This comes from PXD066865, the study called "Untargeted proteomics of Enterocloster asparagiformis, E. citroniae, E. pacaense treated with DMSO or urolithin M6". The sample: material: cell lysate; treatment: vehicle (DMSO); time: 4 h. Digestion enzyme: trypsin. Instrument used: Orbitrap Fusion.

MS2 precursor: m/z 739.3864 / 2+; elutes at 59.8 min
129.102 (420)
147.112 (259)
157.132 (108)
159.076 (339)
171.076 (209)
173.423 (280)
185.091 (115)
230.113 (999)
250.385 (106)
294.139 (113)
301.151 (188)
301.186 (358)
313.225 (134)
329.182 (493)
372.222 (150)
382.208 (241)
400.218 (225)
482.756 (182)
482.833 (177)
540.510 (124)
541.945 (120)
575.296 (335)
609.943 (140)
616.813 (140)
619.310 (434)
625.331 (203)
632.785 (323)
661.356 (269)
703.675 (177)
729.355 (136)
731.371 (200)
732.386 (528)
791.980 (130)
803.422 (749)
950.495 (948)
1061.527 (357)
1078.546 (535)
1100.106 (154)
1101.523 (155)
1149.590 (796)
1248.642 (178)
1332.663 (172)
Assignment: TGAVAQFAAGGK(+58.01)DVK (70%) / something else (30%)
Measured neutral mass: 1476.758 Da
What each peak is:
230.113 b3
950.495 y9
1149.590 y11
803.422 y8
1078.546 y10
732.386 y7
329.182 b4
129.102 y1-H2O
301.186 a4
1061.527 y10-NH3
159.076 b2
575.296 y11 2+
661.356 y6
147.112 y1
382.208 b5-H2O
400.218 b5
301.151 GGK(+58.01) internal
1248.642 y12
372.222 a5
729.355 b8-NH3